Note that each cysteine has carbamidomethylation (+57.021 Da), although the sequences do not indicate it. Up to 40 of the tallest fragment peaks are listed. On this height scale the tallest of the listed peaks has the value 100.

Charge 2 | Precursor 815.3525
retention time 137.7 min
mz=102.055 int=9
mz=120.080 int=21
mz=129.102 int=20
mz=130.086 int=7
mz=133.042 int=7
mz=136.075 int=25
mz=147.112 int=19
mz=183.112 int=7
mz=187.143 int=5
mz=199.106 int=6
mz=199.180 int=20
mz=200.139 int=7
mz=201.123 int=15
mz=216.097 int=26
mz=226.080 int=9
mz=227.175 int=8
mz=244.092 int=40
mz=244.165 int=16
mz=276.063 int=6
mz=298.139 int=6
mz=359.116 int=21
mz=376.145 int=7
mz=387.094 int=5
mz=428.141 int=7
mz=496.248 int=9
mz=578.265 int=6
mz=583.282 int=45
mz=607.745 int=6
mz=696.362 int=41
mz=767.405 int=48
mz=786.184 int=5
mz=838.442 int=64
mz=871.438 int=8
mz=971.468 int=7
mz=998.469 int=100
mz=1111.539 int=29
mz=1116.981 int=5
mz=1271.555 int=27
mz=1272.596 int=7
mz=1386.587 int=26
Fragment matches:
mz,ion
998.469,y(9)+
838.442,y(8)+
767.405,y(7)+
583.282,y(5)+
696.362,y(6)+
244.092,b(2)+
1111.539,y(10)+
216.097,a(2)+
1386.587,y(12)+
136.075,immonium Y
359.116,b(3)+
201.123,internal LS
102.055,immonium E
496.248,y(4)+
226.080,b(2)-H2O+
133.042,immonium C(cam)
183.112,internal LS-H2O
276.063,internal DC
First choice: NEDCLCAALSSYAR [99%]
Backbone bonds with an ion: 9 of 13; From protein: Mucin-2 (MUC2, Q02817); Protein's organism: Homo sapiens; Observed mass: 1628.690 Da; Order not fixed by the main ion series: N1-E2, S11-R14

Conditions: The biological source of the sample is Homo sapiens. Sample details: material: colorectal tissue, microdissected cells (FFPE); clinical group: normal mucosa. Frag. method: HCD.